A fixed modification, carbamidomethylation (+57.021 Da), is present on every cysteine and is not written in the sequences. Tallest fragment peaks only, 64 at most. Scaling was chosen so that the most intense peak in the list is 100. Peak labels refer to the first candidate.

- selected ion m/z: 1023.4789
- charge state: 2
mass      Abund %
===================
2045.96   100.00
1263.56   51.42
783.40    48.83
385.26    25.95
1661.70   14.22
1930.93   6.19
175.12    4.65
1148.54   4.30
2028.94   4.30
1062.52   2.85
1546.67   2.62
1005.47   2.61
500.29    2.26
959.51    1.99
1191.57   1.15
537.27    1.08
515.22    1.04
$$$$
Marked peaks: 175.12 -> y1 +R | 385.26 -> y3 +PL | 500.29 -> y4 +D | 783.40 -> y7 +PGE | 1930.93 -> y16 | 515.22 -> b4 | 1148.54 -> b9 | 1263.56 -> b10 +D | 1546.67 -> b13 +PGE | 1661.70 -> b14 +D | 2045.96 -> parent
Possible sequences: {"DRNEQTQYLDPGEDPLR": 0.90}
Mods: none
Elemental formula: C85H132N26O33
Precursor mass error: -0.9 ppm
Share of listed intensity explained: 95%
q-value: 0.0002
Protein match: non-specific serine/threonine protein kinase (prkC4, A0ABY3ZAK3)
Protein positions: 416-432

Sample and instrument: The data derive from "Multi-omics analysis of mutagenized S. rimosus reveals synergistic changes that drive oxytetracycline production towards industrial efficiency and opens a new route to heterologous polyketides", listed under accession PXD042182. This one is from Streptomyces rimosus subsp. rimosus. Recorded for this sample: material: cells. Digestion: trypsin. Run on Q Exactive HF. Fragment peaks have been charge-reduced to 1+ wherever their charge could be determined.